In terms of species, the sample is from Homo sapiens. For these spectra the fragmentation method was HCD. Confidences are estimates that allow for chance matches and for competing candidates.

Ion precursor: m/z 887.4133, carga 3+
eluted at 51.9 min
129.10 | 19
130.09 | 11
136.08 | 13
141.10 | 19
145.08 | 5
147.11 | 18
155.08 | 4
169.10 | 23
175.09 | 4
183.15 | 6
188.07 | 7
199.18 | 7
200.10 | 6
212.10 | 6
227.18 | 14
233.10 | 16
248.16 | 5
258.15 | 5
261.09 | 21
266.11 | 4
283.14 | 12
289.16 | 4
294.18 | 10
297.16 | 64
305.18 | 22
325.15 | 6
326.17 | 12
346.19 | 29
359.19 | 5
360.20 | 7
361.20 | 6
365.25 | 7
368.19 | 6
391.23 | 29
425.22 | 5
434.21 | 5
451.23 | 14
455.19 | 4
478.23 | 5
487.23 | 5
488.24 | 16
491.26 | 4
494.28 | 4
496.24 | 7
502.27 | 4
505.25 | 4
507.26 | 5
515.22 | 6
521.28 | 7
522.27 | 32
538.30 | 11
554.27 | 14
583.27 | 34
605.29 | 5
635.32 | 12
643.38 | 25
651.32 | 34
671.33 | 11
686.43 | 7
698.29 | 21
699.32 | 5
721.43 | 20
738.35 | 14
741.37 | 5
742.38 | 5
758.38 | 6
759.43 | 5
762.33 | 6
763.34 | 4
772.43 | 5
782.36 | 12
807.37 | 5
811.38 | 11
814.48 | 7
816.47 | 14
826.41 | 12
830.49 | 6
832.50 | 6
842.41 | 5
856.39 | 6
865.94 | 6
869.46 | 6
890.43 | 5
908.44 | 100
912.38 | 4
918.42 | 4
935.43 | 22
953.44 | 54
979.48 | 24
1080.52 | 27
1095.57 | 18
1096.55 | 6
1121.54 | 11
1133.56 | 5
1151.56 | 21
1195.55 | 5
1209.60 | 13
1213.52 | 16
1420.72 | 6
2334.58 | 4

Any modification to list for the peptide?
No, none.

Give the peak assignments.
908.44 y8
297.16 internal QPA
583.27 y5
651.32 b6
522.27 internal PPPVM
391.23 internal PPPV
1080.52 y10
979.48 y9
1151.56 y11
261.09 b2
698.29 y6
129.10 y1-H2O
147.11 y1
233.10 a2
1213.52 b11
554.27 internal PPVME
136.08 immonium Y
782.36 b7
326.17 internal PLD
811.38 y7
130.09 y1-NH3
294.18 internal PPV
496.24 y4
368.19 internal PAQA
890.43 y8-H2O
478.23 y4-H2O
1133.56 y11-H2O
258.15 y2-H2O
425.22 internal PPVM
455.19 b4

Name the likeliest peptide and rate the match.
MEPPPVMESSQPAQATAPLDSGYEK (confidence 0.99)

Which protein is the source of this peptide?
Interleukin-27 receptor subunit alpha (IL27RA, Q6UWB1), residues 591 to 615.

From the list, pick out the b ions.
b2, b4, b6, b7 and b11.